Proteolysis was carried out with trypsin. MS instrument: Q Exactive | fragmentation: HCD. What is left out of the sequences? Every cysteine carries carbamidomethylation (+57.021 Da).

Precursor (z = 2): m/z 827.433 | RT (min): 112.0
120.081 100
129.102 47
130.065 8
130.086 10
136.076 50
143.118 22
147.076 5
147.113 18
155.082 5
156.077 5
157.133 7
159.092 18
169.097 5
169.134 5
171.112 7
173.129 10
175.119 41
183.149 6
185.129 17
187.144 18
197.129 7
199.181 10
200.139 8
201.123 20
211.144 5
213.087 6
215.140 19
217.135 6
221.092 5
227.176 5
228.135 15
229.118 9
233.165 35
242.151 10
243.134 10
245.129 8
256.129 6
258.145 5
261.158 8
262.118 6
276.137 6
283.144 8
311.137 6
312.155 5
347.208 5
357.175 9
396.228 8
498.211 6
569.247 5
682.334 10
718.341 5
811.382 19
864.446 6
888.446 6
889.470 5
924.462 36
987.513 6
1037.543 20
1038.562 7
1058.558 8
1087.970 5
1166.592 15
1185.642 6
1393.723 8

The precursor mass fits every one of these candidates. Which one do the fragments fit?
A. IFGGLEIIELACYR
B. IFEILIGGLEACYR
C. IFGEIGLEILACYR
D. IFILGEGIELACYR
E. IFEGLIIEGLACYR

A, which is IFGGLEIIELACYR. b and y ions matched in the spectrum: 10 for A, 6 for B, 8 for C, 8 for D and 6 for E.

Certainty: 90%
Peak assignments: F immonium (120.081) | Y immonium (136.076) | int GL-CO (143.118) | int LA-CO (157.133) | int GL (171.112) | y1 (175.119) | int LA (185.129) | int II-CO (199.181) | int LE-CO (215.140) | int II (227.176) | int GGL (228.135) | a2 (233.165) | int LE (243.134) | b2 (261.158) | int FGG (262.118) | int GGLE (357.175) | y3 (498.211) | y4 (569.247) | y5 (682.334) | y6 (811.382) | y7 (924.462) | y8 (1037.543) | y9 (1166.592) | y12 (1393.723)